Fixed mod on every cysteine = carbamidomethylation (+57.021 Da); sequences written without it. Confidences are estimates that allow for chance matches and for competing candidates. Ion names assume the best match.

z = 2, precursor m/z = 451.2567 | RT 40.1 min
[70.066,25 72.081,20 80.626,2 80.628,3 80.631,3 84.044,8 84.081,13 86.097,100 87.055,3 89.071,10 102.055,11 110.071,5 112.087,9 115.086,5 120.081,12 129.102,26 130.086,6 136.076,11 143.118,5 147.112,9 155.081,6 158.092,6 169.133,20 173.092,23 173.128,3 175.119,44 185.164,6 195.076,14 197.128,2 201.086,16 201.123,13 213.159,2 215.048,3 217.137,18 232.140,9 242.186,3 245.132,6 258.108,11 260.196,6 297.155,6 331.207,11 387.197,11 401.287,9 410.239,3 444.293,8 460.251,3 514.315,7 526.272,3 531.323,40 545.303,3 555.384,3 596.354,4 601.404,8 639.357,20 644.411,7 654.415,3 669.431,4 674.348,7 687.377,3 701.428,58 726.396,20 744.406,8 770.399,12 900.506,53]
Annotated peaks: y1 (175.12), y2 (232.14), y3 (331.21), y4 (444.29), y5 (531.32), y6 (644.41), y7 (701.43), b2 (201.09), b3 (258.11), y1-17 (158.09), a2 (173.09), internal LS-28 (173.13), internal LV-28 (185.16), internal LS (201.12), internal LV (213.16), immonium V (72.08), immonium E-18 (84.04), immonium L/I (86.10), immonium E (102.06), immonium R-17 (112.09)
Putative peptide: AEGLSLVGR
Confidence: 99%
Not ruled out: -
Modified residues: none; Chemical formula: C38H68N12O13; Mass error: -4.5 ppm; Share of listed intensity explained: 50%; Bond coverage: 7 of 8; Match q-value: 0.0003; Residues the ladder does not order: A1-E2

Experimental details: Organism(s): Schistosoma mansoni. Sample details: material: esophageal fragment of adult worm; time: adult, 45 days after mouse infection. Enzymatic digestion was performed using trypsin. Tandem mass spectra were obtained on Q Exactive HF.